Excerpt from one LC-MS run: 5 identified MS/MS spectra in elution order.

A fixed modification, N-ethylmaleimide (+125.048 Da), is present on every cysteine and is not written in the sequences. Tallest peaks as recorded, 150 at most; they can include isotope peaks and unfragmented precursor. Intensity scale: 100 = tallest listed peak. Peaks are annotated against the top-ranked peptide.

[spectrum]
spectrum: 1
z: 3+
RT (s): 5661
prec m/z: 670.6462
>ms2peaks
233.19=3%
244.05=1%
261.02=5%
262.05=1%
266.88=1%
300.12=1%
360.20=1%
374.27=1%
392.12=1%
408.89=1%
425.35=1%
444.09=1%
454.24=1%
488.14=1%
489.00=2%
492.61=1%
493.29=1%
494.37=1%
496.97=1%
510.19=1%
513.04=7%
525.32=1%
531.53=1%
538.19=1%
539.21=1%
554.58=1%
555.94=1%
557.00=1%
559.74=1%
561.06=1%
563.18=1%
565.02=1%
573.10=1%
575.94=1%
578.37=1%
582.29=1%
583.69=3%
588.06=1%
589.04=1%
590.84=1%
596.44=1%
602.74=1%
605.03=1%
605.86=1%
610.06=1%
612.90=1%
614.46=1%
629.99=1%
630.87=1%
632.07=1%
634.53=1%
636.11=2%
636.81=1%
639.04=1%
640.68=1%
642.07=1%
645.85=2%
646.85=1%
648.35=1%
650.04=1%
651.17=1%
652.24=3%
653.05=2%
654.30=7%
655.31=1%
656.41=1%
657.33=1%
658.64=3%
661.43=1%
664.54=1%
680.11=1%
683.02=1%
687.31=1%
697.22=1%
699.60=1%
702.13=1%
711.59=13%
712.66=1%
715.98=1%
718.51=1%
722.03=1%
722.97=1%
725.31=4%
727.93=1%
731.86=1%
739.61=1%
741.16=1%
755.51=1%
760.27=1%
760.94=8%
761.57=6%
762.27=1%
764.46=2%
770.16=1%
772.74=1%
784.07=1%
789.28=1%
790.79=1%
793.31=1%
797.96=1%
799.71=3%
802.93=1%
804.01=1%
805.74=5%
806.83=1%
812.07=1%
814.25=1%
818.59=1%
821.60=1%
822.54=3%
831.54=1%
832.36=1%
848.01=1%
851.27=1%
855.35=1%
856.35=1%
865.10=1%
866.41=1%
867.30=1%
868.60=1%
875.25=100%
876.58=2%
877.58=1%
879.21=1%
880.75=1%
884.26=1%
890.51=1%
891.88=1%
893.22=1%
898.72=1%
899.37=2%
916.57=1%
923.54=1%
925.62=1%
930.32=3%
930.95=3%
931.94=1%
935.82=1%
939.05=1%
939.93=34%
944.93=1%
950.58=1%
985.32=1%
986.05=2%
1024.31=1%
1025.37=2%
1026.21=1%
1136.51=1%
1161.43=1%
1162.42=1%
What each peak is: 513.04 -> y8++, 645.85 -> y10++ +EH, 711.59 -> y11++ +M, 760.94 -> y12++ +V, 875.25 -> y13++ +C, 583.69 -> y13+++, 939.93 -> y14++ +E, 261.02 -> b2 +ME, 233.19 -> a2
Rank 1: MECVMEHPYILIYDK as its M+1 isotope (99%)
Chemical formula: C91H137N19O26S3; Explained intensity: 53%

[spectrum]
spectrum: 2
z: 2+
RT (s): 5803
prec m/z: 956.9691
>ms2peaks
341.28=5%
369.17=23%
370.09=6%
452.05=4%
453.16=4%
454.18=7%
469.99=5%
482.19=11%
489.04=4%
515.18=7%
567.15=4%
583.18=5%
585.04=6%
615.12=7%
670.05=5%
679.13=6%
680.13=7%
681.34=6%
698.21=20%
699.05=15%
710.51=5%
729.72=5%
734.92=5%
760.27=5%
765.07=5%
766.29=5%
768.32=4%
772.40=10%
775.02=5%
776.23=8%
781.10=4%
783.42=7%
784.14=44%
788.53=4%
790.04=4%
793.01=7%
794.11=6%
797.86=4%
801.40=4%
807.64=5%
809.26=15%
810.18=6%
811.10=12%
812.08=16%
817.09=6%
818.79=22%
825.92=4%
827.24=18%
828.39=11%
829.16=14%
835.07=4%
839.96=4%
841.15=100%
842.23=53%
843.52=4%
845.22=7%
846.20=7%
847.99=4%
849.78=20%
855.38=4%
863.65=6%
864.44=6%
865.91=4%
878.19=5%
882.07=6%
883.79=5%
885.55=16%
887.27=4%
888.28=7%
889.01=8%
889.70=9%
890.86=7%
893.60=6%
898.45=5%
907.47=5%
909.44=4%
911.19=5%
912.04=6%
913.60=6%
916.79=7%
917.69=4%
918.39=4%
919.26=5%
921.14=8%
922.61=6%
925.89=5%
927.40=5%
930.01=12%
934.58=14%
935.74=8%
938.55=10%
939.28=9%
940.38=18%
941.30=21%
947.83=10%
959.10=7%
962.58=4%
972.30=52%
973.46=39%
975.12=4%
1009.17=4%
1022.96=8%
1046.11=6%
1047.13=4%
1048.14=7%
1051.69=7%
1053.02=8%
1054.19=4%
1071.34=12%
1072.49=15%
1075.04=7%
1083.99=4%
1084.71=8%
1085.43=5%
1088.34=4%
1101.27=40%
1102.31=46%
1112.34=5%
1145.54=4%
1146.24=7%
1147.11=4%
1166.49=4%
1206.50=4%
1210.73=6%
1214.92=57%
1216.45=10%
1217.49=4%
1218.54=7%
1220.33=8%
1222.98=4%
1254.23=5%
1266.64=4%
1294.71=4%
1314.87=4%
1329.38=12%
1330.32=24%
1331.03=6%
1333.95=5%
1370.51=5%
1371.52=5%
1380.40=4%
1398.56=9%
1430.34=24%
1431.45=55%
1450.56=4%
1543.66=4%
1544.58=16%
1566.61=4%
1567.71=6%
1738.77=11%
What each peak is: 615.12 -> y5, 841.15 -> y7 +PE, 972.30 -> y8 +M, 1101.27 -> y9 +E, 1329.38 -> y11 +DI, 1430.34 -> y12 +T, 772.40 -> y13++ +I, 829.16 -> y14++ +L, 885.55 -> y15++ +L, 921.14 -> y16++ +A, 482.19 -> b5, 583.18 -> b6 +T, 698.21 -> b7 +D, 940.38 -> b9 +IE, 1071.34 -> b10 +M, 454.18 -> a5, 369.17 -> b4 or y3, 842.23 -> y7 13C, 973.46 -> y8 13C
Rank 1: AALLITDIEMPEMDGHR as its M+1 isotope (99%)
Chemical formula: C81H134N22O27S2; Explained intensity: 31%

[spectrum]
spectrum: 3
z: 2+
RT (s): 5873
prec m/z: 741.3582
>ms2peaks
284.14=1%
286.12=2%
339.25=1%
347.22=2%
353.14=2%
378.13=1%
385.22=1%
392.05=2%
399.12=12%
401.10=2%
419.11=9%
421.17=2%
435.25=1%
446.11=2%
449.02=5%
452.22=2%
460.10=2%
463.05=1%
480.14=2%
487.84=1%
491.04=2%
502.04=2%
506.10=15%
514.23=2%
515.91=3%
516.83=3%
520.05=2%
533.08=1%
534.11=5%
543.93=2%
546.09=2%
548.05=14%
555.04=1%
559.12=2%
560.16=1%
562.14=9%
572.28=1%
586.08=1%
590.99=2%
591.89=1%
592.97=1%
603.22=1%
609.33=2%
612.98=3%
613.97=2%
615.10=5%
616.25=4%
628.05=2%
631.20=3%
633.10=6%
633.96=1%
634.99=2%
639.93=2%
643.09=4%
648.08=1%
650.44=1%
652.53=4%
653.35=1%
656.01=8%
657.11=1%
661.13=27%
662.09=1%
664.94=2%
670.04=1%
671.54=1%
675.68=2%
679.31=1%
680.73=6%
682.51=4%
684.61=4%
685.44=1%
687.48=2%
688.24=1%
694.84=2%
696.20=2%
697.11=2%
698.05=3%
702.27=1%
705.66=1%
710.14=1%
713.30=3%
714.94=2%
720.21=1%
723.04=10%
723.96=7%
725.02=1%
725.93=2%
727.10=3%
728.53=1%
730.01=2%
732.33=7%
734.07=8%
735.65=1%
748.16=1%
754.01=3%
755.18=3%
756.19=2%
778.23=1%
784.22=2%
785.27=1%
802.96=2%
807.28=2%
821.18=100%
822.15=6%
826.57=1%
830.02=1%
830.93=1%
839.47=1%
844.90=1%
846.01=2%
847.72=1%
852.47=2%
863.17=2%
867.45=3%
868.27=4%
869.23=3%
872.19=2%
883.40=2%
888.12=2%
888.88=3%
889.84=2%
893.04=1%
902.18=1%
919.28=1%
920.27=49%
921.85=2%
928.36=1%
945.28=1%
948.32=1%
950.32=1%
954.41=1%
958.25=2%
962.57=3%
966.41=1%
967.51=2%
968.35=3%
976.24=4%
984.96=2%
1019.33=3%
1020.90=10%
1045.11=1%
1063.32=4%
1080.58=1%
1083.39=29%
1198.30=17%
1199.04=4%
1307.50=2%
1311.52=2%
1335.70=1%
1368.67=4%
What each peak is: 419.11 -> y3 +PFR, 506.10 -> y4 +S, 734.07 -> y5 +C, 821.18 -> y6 +S, 920.27 -> y7 +V, 1083.39 -> y8 +Y, 1198.30 -> y9 +N[Deamidated], 656.01 -> y10++ +L, 399.12 -> b4, 562.14 -> b5 +Y, 661.13 -> b6 +V, 976.24 -> b8 +SC, 1063.32 -> b9 +S, 1307.50 -> b11 +PF, 643.09 -> b6-H2O, 534.11 -> a5, 732.33 -> p-H2O++, 662.09 -> b6 13C, 822.15 -> y6 13C
Rank 1: IGLN[Deamidated]YVSCSPFR (99%)
Chemical formula: C67H100N16O20S; Explained intensity: 53%

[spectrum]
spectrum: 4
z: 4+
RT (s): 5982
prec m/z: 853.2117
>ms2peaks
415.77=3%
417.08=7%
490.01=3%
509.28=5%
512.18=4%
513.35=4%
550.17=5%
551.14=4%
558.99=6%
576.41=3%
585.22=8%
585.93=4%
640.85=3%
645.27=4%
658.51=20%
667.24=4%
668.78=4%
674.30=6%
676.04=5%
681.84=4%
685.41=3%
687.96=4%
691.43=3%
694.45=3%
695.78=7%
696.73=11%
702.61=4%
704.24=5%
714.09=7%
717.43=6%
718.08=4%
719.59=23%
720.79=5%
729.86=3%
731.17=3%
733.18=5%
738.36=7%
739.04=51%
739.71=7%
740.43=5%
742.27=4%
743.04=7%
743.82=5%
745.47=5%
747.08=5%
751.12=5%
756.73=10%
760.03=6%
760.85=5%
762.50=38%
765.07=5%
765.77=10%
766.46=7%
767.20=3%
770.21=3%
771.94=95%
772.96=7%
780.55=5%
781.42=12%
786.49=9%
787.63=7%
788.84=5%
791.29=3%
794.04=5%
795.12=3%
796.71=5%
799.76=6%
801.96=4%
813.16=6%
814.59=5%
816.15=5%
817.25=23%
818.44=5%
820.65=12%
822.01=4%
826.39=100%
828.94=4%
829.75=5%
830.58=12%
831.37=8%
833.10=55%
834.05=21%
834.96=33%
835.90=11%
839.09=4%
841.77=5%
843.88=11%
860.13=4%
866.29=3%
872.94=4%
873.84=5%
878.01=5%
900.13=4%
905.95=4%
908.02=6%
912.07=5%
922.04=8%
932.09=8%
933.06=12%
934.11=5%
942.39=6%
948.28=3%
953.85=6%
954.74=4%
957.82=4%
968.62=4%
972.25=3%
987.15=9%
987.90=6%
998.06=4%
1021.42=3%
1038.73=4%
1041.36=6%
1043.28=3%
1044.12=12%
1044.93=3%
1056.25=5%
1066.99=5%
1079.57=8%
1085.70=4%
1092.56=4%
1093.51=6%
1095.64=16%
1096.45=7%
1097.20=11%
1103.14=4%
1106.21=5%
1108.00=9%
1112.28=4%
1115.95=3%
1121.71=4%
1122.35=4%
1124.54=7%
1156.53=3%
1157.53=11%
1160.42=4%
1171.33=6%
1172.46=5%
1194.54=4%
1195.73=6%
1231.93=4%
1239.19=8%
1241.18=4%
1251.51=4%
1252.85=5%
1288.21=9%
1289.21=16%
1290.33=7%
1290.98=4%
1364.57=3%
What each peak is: 1095.64 -> y9, 717.43 -> b7, 830.58 -> b8 +L, 765.77 -> b15++, 1044.12 -> b20++, 696.73 -> b20+++, 1108.00 -> b22++ +AG, 739.04 -> b22+++, 1157.53 -> b23++ +V, 1239.19 -> b24++ +Y, 826.39 -> b24+++, 1096.45 -> y9 13C
Rank 1: RTTVTSALPYAN[Deamidated]GPVHIGHLAGVYVPADIYVR as its M+1 isotope (85%)
Chemical formula: C156H242N42O44; Explained intensity: 20%

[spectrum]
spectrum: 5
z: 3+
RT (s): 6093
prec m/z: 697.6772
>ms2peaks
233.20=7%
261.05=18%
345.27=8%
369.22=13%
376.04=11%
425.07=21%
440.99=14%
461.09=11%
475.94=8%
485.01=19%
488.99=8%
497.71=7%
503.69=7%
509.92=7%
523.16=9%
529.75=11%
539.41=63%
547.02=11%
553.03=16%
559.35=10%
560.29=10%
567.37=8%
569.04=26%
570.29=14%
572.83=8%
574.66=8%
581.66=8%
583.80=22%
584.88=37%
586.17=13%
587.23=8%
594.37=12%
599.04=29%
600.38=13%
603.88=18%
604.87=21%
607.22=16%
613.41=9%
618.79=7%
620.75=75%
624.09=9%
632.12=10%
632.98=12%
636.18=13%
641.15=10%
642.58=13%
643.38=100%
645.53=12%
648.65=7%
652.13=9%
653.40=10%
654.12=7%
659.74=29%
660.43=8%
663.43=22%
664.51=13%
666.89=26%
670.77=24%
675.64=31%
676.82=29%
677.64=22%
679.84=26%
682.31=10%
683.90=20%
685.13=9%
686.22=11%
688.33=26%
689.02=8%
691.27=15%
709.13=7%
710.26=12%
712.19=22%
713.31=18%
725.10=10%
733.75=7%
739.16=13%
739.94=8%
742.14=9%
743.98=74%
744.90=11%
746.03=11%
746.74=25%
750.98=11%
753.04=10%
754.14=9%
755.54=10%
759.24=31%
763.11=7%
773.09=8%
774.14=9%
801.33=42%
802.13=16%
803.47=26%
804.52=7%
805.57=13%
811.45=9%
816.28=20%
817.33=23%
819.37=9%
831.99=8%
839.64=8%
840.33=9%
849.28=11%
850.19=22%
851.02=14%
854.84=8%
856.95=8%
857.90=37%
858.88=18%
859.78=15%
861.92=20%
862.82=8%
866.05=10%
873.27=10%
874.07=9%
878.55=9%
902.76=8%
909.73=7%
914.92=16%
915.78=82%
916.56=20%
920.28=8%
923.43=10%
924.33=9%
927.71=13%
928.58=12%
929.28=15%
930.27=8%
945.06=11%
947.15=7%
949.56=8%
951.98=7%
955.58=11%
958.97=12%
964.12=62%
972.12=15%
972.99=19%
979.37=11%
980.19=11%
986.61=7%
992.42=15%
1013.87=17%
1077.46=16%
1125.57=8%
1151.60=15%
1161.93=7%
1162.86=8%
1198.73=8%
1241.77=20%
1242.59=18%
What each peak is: 485.01 -> y4, 599.04 -> y5 +N, 712.19 -> y6 +L, 849.28 -> y7 +H, 1077.46 -> y9 +PM, 539.41 -> y9++, 620.75 -> y10++ +Y, 743.98 -> y12++ +FV, 801.33 -> y13++ +D, 857.90 -> y14++ +L, 915.78 -> y15++ +D, 964.12 -> y16++ +P, 261.05 -> b2 +YP, 376.04 -> b3 +D, 488.99 -> b4 +L, 850.19 -> b7 +DFV, 803.47 -> b13++, 851.02 -> b7 13C
Rank 1: YPDLDFVYPMHLNPNVR as its M+1 isotope (99%)
Chemical formula: C97H140N24O26S; Explained intensity: 26%

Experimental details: Digestion of the proteins employed trypsin. The spectra come from Orbitrap Fusion Lumos, and fragmentation was by CID. Fragments were measured at unit resolution, so match them within 0.5 m/z.